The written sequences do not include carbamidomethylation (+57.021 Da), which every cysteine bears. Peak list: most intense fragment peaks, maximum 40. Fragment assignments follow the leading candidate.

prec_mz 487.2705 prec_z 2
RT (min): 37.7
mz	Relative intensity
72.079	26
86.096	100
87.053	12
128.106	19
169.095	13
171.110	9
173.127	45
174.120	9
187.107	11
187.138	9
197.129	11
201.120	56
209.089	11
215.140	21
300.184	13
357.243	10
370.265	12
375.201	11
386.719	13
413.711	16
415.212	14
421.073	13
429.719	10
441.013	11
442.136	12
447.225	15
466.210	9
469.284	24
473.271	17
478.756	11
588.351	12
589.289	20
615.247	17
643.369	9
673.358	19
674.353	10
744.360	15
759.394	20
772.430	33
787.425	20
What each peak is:
  72.079 immonium V
  86.096 immonium L/I
  169.095 b(2)-H2O+
  187.107 b(2)+
  375.201 y(3)+
  415.212 b(4)+
  478.756 p-NH3++
  787.425 y(7)+
Proposed peptide: SVEVALEAR (confidence 45%)

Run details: The origin of the sample is Morus alba. Enzyme: trypsin. Measured on 6550 iFunnel Q-TOF LC/MS (CID).